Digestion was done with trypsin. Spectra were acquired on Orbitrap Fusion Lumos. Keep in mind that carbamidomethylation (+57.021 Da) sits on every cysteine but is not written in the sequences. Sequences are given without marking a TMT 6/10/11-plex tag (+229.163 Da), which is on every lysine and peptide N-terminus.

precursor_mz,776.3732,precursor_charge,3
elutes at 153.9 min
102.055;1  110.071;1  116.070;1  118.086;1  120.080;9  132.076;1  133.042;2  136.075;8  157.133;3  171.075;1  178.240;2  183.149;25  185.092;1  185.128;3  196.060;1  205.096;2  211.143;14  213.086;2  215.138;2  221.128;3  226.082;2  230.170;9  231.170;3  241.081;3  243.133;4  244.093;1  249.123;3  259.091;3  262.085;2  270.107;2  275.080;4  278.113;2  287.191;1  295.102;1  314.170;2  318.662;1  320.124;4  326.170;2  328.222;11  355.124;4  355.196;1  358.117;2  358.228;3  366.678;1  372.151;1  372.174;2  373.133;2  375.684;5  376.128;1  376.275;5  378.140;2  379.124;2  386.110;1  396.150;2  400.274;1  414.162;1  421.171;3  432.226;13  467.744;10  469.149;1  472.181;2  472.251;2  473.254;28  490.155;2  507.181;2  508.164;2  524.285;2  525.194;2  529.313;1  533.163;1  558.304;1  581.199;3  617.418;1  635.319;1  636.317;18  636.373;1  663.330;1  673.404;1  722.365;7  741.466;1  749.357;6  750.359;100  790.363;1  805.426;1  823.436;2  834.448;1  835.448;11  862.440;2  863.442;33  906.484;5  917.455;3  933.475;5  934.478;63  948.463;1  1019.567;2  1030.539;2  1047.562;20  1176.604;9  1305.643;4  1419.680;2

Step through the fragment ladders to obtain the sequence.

The 3+ precursor at m/z 776.3732 corresponds to a neutral mass of 2326.098 Da.

In the y series, reading runs from the C-terminus and begins at water plus a proton (19.018):
y1 118.086: +99.068 = V
y2 231.170: +113.084 = L/I
y3 328.222: +97.052 = P
Step from the final y ion to the whole peptide (MH+): 1998.88 = a stretch that the mass alone does not identify

The b series goes from the N-terminus, and its starting value is a proton (1.007):
b1 287.191: +286.184 = G with the terminal +229.16
b2 358.228: +71.037 = A
b3 473.254: +115.026 = D
b4 636.317: +163.063 = Y
b5 750.359: +114.042 = N
b6 863.442: +113.083 = L/I
b7 934.478: +71.036 = A
b8 1047.562: +113.084 = L/I
b9 1176.604: +129.042 = E
b10 1305.643: +129.039 = E
b11 1419.680: +114.037 = N

Between the cleavages of b 1419.680 and y 328.222, by the precursor mass: 580.21 = a stretch that the mass alone does not identify

Combined: GADYNLALEEN[580.21 Da]PLV. These steps give only the mass of each gap. L = Leu or Ile.

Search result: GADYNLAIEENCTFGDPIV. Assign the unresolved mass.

The gap of 580.21 is C[+57.0215]TFGD, calculated 580.195.
The whole peptide comes to 2326.099 Da, against 2326.098 measured.

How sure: firm
Explained peaks: 750.359 [b5], 934.478 [b7], 863.442 [b6], 473.254 [b3], 183.149 [PI-CO internal], 1047.562 [b8], 636.317 [b4], 211.143 [PI internal], 835.448 [a6], 328.222 [y3], 1176.604 [b9], 120.080 [immonium F], 230.170 [cleaved tag], 136.075 [immonium Y], 722.365 [a5], 906.484 [a7], 275.080 [NC internal], 355.124 [EEN-H2O internal], 243.133 [IE internal], 320.124 [FGD internal], 1305.643 [b10], 249.123 [TF internal], 917.455 [b7-NH3], 185.128 [LA internal], 221.128 [TF-CO internal], 259.091 [EE internal], 157.133 [LA-CO internal], 241.081 [EE-H2O internal], 231.170 [y2], 358.228 [b2], 421.171 [TFGD internal], 1019.567 [a8], 270.107 [GDP internal], 358.117 [NCT-H2O internal], 1419.680 [b11], 326.170 [DPI internal], 262.085 [CT internal], 278.113 [YN internal], 226.082 [EN-H2O internal], 205.096 [FG internal], 215.138 [IE-CO internal], 213.086 [DP internal], 133.042 [immonium C(cam)], 314.170 [AIE internal], 1030.539 [b8-NH3], 372.174 [IEE internal], 373.133 [EEN internal], 533.163 [EENC internal], 118.086 [y1], 102.055 [immonium E], 376.128 [NCT internal], 287.191 [b1], 244.093 [EN internal], 185.092 [DP-CO internal]